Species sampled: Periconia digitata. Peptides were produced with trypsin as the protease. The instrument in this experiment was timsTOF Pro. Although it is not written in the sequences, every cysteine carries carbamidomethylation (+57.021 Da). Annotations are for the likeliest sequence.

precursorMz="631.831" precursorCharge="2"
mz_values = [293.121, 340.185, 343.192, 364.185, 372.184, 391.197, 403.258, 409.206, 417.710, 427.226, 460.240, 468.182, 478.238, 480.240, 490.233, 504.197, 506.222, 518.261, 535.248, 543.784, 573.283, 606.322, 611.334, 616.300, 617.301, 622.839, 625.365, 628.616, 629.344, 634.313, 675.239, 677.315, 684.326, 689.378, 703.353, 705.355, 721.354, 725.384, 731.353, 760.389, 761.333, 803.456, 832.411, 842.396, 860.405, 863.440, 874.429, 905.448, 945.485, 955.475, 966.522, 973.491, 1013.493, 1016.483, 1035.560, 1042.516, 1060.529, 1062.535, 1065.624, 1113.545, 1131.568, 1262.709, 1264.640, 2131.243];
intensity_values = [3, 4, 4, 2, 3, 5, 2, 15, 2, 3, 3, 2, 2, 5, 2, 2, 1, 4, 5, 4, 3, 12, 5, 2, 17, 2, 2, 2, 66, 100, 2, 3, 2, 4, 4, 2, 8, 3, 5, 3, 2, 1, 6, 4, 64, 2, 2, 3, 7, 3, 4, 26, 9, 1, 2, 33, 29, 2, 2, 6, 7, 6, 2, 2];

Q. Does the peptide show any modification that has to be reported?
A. No reportable modification.

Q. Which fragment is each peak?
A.
403.258 y4
629.344 y6 +PE
372.184 b3 +KDQ
535.248 b4 +Y
634.313 b5 +V
860.405 b7 +PE
973.491 b8 +I
1060.529 b9 +S
1131.568 b10 +A
611.334 y6-H2O
616.300 b5-H2O
842.396 b7-H2O
955.475 b8-H2O
478.238 b8-H2O++
1042.516 b9-H2O
1113.545 b10-H2O
606.322 a5
832.411 a7
340.185 internal PEI
391.197 internal QYV
506.222 internal DQYV

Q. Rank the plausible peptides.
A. KDQYVPEISAL
Estimated probability: 99%

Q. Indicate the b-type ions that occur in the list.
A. b3, b4, b5, b7, b8, b9 and b10.

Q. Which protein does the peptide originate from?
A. 40S ribosomal protein S17 (PDIGIT_LOCUS10593, A0A9W4UMB0), residues 81 to 91.

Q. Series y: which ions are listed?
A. y4 and y6.

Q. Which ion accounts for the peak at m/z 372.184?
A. m/z 372.184 corresponds to b3, i.e. the first 3 residues (KDQ), charge 1+.